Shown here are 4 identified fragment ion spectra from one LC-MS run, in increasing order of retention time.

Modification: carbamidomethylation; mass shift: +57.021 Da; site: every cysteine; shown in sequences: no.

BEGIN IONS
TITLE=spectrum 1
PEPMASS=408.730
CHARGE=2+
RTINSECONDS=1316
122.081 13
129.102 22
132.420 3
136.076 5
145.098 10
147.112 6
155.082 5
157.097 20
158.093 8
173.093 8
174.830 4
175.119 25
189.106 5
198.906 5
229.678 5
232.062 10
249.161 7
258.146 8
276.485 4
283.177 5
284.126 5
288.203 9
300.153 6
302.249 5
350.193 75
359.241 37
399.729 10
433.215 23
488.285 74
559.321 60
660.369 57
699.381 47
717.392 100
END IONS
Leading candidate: VGTAEALR [0.90]
Interpreted peaks: y1 at 175.119, y2 at 288.203, y3 at 359.241, y4 at 488.285, y5 at 559.321, y6 at 660.369, y7 at 717.392, b2 at 157.097, b3 at 258.146, y1-NH3 at 158.093, y7-H2O at 699.381, y7-H2O²⁺ at 350.193, a2 at 129.102, precursor-H2O²⁺ at 399.729, int(TA-CO) at 145.098, int(TA-H2O) at 155.082, int(TA) at 173.093

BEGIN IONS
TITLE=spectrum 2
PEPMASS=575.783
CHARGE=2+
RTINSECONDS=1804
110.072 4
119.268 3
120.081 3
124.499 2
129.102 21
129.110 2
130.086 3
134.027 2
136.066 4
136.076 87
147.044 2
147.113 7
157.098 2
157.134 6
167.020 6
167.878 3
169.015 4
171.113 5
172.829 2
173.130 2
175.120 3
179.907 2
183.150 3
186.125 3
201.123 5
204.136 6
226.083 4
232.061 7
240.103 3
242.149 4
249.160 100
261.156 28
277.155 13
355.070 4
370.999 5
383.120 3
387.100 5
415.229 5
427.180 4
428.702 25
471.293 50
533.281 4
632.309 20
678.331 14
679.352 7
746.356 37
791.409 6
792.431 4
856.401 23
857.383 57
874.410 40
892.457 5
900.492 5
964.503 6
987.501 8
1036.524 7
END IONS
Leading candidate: YIQN[+0.9840]CPLGGK [0.99]
Interpreted peaks: y1 at 147.113, y2 at 204.136, y3 at 261.156, y5 at 471.293, y7 at 746.356, y8 at 874.410, y9 at 987.501, b2 at 277.155, y1-H2O at 129.102, y1-NH3 at 130.086, y2-H2O at 186.125, y8-NH3 at 857.383, a2 at 249.160, int(LG) at 171.113, int(IQ) at 242.149, imm(Y) at 136.076

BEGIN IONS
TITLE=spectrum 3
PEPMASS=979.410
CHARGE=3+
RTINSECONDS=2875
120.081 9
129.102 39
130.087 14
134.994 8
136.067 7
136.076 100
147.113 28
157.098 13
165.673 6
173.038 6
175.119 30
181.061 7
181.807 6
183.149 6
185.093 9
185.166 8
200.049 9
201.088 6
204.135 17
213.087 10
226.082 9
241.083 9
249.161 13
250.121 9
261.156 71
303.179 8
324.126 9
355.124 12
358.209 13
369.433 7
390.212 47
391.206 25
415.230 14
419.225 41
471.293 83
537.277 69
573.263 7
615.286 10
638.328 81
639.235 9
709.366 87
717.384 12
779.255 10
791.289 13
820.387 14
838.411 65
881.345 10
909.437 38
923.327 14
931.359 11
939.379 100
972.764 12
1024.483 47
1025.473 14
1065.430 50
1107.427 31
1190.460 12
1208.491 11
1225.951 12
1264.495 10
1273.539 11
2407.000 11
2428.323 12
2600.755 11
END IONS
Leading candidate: [+42.0106]-VLGLCCSPDGCHADPACDAEATFSQR [0.90]
Interpreted peaks: y1 at 175.119, y2 at 303.179, y3 at 390.212, y4 at 537.277, y5 at 638.328, y6 at 709.366, y7 at 838.411, y8 at 909.437, y9 at 1024.483, y7-H2O at 820.387, imm(F) at 120.081

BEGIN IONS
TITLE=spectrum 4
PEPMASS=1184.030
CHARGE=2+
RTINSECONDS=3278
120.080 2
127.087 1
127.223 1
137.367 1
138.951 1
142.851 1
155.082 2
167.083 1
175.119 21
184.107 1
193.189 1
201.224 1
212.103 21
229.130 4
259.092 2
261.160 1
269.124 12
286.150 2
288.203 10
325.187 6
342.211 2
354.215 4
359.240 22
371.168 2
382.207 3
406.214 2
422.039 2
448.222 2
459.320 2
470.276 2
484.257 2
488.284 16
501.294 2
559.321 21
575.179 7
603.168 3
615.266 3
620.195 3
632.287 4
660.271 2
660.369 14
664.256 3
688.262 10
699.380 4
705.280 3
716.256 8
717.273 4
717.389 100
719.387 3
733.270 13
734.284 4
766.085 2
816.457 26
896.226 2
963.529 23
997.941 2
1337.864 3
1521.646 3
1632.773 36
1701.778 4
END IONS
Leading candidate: [+43.0058]-GPNICCAEELGCFVGTAEALR [0.90]
Interpreted peaks: y1 at 175.119, y2 at 288.203, y3 at 359.240, y4 at 488.284, y5 at 559.321, y6 at 660.369, y7 at 717.389, y8 at 816.457, y9 at 963.529, y3-NH3 at 342.211, y4-H2O at 470.276, y7-H2O at 699.380, int(PN-CO) at 184.107, int(PN) at 212.103, int(EE) at 259.092, int(PNI) at 325.187, imm(F) at 120.080

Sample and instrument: Organism: Homo sapiens. Fragmentation: HCD.